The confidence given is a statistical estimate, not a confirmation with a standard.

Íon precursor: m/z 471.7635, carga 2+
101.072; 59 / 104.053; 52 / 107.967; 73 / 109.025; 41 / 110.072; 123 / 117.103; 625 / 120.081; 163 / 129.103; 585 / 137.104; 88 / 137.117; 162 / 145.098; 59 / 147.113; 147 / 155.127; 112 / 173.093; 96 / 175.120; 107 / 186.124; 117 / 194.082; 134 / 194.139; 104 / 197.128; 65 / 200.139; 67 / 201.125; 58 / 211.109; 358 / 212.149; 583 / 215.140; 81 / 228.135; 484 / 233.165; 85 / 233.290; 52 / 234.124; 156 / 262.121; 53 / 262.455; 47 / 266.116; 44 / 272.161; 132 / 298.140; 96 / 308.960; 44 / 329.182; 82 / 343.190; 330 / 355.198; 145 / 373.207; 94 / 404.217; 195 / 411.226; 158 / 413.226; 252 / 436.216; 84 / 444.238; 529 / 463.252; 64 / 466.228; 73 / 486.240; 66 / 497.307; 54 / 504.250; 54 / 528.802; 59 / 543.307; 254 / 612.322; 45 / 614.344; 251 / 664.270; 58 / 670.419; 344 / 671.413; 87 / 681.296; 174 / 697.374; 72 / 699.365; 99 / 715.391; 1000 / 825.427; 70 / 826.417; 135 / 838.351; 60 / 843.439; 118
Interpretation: VQTAVTMGK(+8)
Estimated confidence: confident
Theoretical neutral mass: 941.5096 Da
Share of listed intensity explained: 53%
From protein: Charged multivesicular body protein 1b (CHMP1B, Q7LBR1)
Position in protein: 79-87
Neutral mass: 941.512 Da
Matched peaks:
imm(Q) 101.07
imm(M) 104.05
y1-H2O 137.12
internal-TA-CO 145.10
y1 155.13
internal-TA 173.09
y2-H2O 194.14
a2 200.14
internal-VT 201.13
b2-NH3 211.11
y2 212.15
b2 228.14
internal-TAV 272.16
b3 329.18
y3 343.19
internal-TAVT 373.21
y8-H2O^2+ 413.23
y4 444.24
precursor-NH3^2+ 463.25
y5 543.31
y6 614.34
y7-H2O 697.37
y7 715.39
y8-NH3 826.42

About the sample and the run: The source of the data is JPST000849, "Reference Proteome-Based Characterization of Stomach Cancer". Source species: Homo sapiens. Sample details: strain: MKN-74; material: cells; health: stomach cancer; fraction: fraction 7. The peptides result from digestion with trypsin. Tandem mass spectra were obtained on Q Exactive by means of HCD fragmentation.